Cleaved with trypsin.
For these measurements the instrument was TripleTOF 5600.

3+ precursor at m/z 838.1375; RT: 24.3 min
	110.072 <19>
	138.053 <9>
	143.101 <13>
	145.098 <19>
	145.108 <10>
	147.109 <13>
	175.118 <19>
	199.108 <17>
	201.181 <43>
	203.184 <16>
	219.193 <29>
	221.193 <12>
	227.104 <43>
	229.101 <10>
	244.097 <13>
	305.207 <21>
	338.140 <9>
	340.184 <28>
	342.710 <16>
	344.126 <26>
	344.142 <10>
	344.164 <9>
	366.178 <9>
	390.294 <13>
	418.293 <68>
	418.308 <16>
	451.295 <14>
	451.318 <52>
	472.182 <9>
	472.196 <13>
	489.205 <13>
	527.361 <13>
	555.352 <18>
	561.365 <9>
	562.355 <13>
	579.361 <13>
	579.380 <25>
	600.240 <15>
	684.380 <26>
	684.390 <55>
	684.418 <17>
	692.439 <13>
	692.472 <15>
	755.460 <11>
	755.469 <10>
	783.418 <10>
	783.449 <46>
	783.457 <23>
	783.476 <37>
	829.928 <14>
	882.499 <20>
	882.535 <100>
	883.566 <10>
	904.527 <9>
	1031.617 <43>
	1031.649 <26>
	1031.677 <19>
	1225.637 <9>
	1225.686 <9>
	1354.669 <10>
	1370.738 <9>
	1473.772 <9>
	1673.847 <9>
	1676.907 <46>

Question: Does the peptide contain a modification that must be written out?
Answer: Yes, namely an iTRAQ 8-plex tag on the N-terminus and an iTRAQ 8-plex tag on K16.

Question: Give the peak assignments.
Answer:
110.072	imm H
340.184	int PEL
344.126	int PMD
366.178	int HEV
390.294	a1
418.293	b1
451.318	y1
527.361	a2
555.352	b2
561.365	y2-H2O
562.355	y2-NH3
579.380	y2
684.390	b3
692.472	y3
755.469	a4
783.476	b4
882.535	b5
1031.649	y6
1225.637	b8

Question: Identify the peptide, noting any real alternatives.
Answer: [iTRAQ8plex]-IHEVVPMDQQPELLQK[iTRAQ8plex]
Confidence: near certain
Alternatives: -

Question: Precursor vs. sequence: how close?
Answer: The error is -2.9 ppm, given a calculated m/z of 838.1400.

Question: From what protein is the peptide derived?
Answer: Signal recognition particle 54 kDa protein (Ahy_B05g074560, A0A444YZJ2), residues 307 to 322.

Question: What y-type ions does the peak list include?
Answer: y1, y2, y3 and y6.

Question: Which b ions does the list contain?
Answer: b1, b2, b3, b4, b5 and b8.